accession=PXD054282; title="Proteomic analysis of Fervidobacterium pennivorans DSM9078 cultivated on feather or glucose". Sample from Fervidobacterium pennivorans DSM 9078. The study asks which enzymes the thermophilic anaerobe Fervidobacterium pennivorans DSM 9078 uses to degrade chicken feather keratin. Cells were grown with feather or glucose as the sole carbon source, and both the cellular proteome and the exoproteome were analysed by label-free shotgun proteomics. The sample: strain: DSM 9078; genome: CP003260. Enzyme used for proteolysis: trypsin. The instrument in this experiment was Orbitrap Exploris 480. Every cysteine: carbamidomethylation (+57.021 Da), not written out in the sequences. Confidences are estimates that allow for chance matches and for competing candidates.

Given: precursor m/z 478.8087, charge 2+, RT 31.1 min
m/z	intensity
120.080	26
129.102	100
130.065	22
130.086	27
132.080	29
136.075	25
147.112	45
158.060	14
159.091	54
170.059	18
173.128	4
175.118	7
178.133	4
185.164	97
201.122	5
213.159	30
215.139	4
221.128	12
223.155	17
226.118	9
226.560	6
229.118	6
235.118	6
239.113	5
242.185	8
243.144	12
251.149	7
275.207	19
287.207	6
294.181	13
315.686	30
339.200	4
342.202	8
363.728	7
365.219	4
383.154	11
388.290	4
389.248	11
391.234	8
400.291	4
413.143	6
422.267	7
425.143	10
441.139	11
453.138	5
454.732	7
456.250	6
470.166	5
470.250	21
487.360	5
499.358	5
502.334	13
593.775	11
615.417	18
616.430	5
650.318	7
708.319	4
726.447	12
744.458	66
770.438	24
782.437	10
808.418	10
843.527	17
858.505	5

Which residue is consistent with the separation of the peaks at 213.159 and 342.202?
Here the gap is 129.043, a match for glutamate (E) with its residue mass of 129.043.

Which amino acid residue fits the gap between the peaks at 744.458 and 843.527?
Subtraction gives 99.069, which matches the residue mass of valine (V) (99.068).

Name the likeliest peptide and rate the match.
- LVELLNKK, probability 0.99

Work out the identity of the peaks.
- 129.102: y1-H2O
- 130.086: y1-NH3
- 147.112: y1
- 185.164: a2
- 213.159: b2
- 275.207: y2
- 342.202: b3
- 363.728: y6-H2O++
- 389.248: y3
- 422.267: y7++
- 502.334: y4
- 615.417: y5
- 726.447: y6-H2O
- 744.458: y6
- 843.527: y7

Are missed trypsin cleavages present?
1 in total, after K7.

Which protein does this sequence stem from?
Histidine ammonia-lyase (Ferpe_0368, H9UAG5), residues 131 to 138.